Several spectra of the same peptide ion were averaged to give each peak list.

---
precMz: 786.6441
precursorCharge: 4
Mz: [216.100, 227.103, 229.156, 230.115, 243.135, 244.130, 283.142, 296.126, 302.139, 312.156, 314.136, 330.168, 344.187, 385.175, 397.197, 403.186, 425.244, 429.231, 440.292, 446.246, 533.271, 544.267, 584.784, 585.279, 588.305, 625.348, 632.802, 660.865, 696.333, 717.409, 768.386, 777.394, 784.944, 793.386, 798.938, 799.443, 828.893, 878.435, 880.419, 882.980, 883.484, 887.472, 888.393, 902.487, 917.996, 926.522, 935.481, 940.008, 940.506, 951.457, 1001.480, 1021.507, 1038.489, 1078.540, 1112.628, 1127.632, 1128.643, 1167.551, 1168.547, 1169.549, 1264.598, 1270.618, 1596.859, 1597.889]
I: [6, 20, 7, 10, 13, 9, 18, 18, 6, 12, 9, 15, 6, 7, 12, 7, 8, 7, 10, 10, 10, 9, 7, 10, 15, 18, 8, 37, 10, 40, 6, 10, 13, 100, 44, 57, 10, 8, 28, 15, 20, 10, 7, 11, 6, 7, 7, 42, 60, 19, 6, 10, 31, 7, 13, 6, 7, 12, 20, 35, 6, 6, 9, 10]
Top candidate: RGGSFIGLNPIHALYPAN(deam)PESASPYSPSSR, very strong
Molecular formula: C140H211N39O44
Calculated monoisotopic mass: 3142.5472 Da
Matched intensity: 64%
Bond coverage: 14 of 29
Fragment assignments:
| m/z | ion |
|---|---|
| 227.103 | int PE |
| 244.130 | b5-18^2 |
| 296.126 | int PES-18 |
| 314.136 | int PES |
| 385.175 | int PESA |
| 397.197 | y7^2 |
| 533.271 | y5 |
| 625.348 | b12^2 |
| 632.802 | y12^2 |
| 660.865 | b13^2 |
| 696.333 | y6 |
| 717.409 | b14^2 |
| 793.386 | y7 |
| 798.938 | b15^2 |
| 799.443 | b15^2 isotope |
| 880.419 | y8 |
| 882.980 | b17^2 |
| 883.484 | b17^2 isotope |
| 902.487 | b9 |
| 940.506 | b18^2 |
| 951.457 | y9 |
| 1038.489 | y10 |
| 1112.628 | b11 |
| 1169.549 | y22-18^2 |
| 1264.598 | y12 |
| 1596.859 | b15 |
| 1597.889 | b15 isotope |

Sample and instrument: Sample organism: Escherichia coli. Fragment ions were generated by HCD.